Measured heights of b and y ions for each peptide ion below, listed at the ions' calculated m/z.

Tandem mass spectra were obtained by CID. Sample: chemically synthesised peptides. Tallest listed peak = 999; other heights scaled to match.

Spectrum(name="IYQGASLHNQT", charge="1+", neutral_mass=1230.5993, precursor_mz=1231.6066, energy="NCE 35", MZ=[362.167, 499.226, 533.272, 612.310, 620.304, 699.342, 733.388, 770.379, 827.401, 870.447, 955.459, 984.490, 1112.548, 1118.522], intensity=[20, 280, 20, 80, 20, 160, 50, 40, 200, 569, 50, 579, 999, 50], ion=["y3", "y4", "b5", "y5", "b6", "y6", "b7", "y7", "y8", "b8", "y9", "b9", "b10", "y10"])

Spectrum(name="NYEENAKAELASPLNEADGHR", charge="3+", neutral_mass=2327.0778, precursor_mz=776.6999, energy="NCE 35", MZ=[278.114, 312.178, 369.199, 399.678, 407.156, 456.220, 484.226, 504.746, 525.230, 536.199, 548.263, 555.263, 581.772, 583.781, 617.291, 640.323, 650.242, 660.807, 684.306, 704.844, 709.333, 721.279, 740.363, 765.875, 798.349, 804.410, 839.929, 849.374, 887.418, 896.950, 911.433, 920.411, 922.937, 961.472, 980.450, 1008.486, 1025.993, 1049.453, 1077.490, 1095.518, 1107.525, 1162.537, 1166.555, 1233.575, 1279.639, 1320.607, 1530.743], intensity=[90, 30, 270, 70, 110, 20, 110, 549, 30, 50, 400, 250, 40, 70, 110, 140, 30, 130, 280, 90, 70, 120, 160, 170, 440, 100, 50, 40, 130, 110, 180, 60, 80, 310, 40, 999, 659, 180, 140, 340, 30, 110, 100, 200, 30, 290, 10], ion=["b2", "y2", "y3", "y7 2+", "b3", "y8 2+", "y4", "y9 2+", "b9 2+", "b4", "y10 2+", "y5", "b10 2+", "y11 2+", "b11 2+", "y12 2+", "b5", "b12 2+", "y6", "y13 2+", "b13 2+", "b6", "y14 2+", "b14 2+", "y7", "y15 2+", "y16 2+", "b7", "b16 2+", "y17 2+", "y8", "b8", "b17 2+", "y18 2+", "b18 2+", "y9", "y19 2+", "b9", "b20 2+", "y10", "y20 2+", "b10", "y11", "b11", "y12", "b12", "b14"])

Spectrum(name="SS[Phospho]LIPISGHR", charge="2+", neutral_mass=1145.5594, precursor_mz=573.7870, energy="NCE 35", MZ=[175.119, 285.161, 333.688, 368.122, 369.199, 390.230, 446.772, 456.231, 481.206, 486.731, 530.271, 666.368, 691.343, 779.452, 892.536, 972.455], intensity=[10, 10, 50, 460, 70, 80, 50, 50, 160, 20, 30, 999, 20, 120, 10, 10], ion=["y1", "y5 2+", "y6 2+", "b3", "y3", "y7 2+", "y8 2+", "y4", "b4", "b9 2+", "y9 2+", "y6", "b6", "y7", "y8", "b9"])

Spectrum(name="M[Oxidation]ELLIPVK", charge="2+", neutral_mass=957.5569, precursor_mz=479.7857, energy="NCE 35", MZ=[147.113, 228.663, 246.181, 277.085, 341.747, 343.234, 390.169, 456.318, 503.253, 569.402, 616.337, 682.486, 713.390, 811.529, 812.459], intensity=[50, 30, 20, 250, 40, 999, 420, 300, 290, 509, 400, 500, 10, 60, 100], ion=["y1", "y4 2+", "y2", "b2", "y6 2+", "y3", "b3", "y4", "b4", "y5", "b5", "y6", "b6", "y7", "b7"])

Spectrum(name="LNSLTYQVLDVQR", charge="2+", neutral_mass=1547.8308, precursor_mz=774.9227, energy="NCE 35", MZ=[228.134, 303.178, 315.166, 402.246, 428.250, 429.246, 517.273, 529.298, 561.301, 630.357, 661.359, 692.361, 718.381, 729.425, 820.420, 857.484, 919.488, 1020.547, 1032.572, 1121.595, 1147.599, 1234.679, 1246.668, 1321.711, 1374.726], intensity=[20, 150, 40, 250, 30, 10, 999, 40, 10, 519, 120, 130, 120, 430, 70, 430, 190, 410, 330, 390, 180, 50, 130, 100, 50], ion=["b2", "y2", "b3", "y3", "b4", "y7 2+", "y4", "b5", "y9 2+", "y5", "y11 2+", "b6", "y12 2+", "y6", "b7", "y7", "b8", "y8", "b9", "y9", "b10", "y10", "b11", "y11", "b12"])